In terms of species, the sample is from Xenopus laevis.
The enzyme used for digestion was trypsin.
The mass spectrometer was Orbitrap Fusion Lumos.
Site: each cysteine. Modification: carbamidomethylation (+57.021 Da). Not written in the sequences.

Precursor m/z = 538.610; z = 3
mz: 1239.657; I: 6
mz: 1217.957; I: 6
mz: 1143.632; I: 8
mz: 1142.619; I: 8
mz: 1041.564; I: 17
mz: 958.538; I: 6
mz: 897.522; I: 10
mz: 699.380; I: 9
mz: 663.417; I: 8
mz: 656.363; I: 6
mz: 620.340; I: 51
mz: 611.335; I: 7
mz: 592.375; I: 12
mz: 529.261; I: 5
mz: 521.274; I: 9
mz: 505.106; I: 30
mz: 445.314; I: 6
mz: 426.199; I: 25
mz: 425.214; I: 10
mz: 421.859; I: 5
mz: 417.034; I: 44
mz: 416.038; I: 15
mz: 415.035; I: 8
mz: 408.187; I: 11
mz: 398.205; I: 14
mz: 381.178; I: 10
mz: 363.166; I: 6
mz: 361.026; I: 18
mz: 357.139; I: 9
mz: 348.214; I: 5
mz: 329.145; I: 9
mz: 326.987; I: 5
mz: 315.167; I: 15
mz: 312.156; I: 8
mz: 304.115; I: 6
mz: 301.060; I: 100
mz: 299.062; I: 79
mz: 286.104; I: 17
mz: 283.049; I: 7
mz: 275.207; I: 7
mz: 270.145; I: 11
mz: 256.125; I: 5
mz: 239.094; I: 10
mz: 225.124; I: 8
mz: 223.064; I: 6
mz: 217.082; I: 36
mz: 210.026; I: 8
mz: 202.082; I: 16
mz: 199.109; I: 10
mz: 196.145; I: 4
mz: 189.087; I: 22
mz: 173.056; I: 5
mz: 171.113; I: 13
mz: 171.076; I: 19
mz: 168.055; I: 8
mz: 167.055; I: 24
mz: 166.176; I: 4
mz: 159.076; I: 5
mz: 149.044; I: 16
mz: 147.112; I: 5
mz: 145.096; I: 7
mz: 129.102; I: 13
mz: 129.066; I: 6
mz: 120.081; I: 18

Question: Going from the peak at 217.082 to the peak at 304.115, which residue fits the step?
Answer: With a residue mass of 87.032, serine (S) matches the gap of 87.033.

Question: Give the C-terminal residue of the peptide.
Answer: Lysine, written K.

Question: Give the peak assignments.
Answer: 147.112 is y1 +K, 275.207 is y2 +K, 445.314 is y4 +GL, 592.375 is y5 +F, 663.417 is y6 +A, 897.522 is y8 +SF, 1041.564 is y10 +GS, 1142.619 is y11 +T, 1239.657 is y12 +P, 620.340 is y12^2+, 699.380 is y14^2+ +SA, 217.082 is b2 +TD, 304.115 is b3 +S, 129.102 is y1-H2O, 611.335 is y12-H2O^2+, 286.104 is b3-H2O, 357.139 is b4-H2O, 189.087 is a2, 270.145 is APT internal, 120.081 is Imm-F, 1143.632 is y11 isotope

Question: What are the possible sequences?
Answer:
1. TDSAPTGSSFAFGLKK (prob. 99%)

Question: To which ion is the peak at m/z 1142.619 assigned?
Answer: That's y11 at m/z 1142.619, in other words the last 11 residues (TGSSFAFGLKK), charge 1+.

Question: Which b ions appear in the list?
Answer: b2 and b3.

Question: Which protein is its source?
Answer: Nuclear pore complex protein Nup153 (nup153, Q640Z6), residues 1123 to 1138; it is shared, with other genes numbering 3.